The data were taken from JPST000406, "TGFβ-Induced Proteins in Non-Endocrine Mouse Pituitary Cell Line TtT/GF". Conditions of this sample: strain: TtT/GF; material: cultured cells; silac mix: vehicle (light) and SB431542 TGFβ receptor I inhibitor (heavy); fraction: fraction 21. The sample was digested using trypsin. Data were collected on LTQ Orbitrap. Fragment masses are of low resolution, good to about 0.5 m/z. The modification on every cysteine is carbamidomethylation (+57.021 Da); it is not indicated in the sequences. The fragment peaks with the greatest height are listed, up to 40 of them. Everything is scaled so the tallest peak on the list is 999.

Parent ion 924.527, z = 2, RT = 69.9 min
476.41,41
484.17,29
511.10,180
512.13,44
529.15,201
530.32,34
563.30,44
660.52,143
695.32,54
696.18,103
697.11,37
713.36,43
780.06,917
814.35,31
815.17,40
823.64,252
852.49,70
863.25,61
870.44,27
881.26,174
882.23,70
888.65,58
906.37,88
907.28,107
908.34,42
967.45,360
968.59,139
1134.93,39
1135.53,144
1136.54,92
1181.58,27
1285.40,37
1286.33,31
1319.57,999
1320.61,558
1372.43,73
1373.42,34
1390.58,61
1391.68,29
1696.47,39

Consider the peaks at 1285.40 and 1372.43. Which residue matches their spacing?
The two peaks differ by 87.03; this matches serine (S), residue mass 87.03.

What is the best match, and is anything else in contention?
MASPAAPSPAPPPISPIIK[+6.0201]
P(correct): 99%
Next best: none in contention

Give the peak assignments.
1319.57 -> y13, 780.06 -> y16(2+), 1320.61 -> y13 isotope, 967.45 -> y9, 823.64 -> y17(2+), 529.15 -> b6, 511.10 -> b6-18, 881.26 -> b10, 1135.53 -> y11, 660.52 -> y13(2+), 968.59 -> y9 isotope, 696.18 -> y14(2+) or b8-17, 1136.54 -> y11 isotope, 1372.43 -> b15, 852.49 -> y8-18, 882.23 -> b10 isotope, 863.25 -> b10-18, 1390.58 -> y14, 695.32 -> b8-18, 563.30 -> y5, 512.13 -> b6-18 isotope, 713.36 -> b8, 476.41 -> y4, 1285.40 -> b14, 1373.42 -> b15 isotope, 530.32 -> b6 isotope, 1286.33 -> b14 isotope, 814.35 -> y17-18(2+), 1391.68 -> y14 isotope, 484.17 -> y9(2+), 870.44 -> y8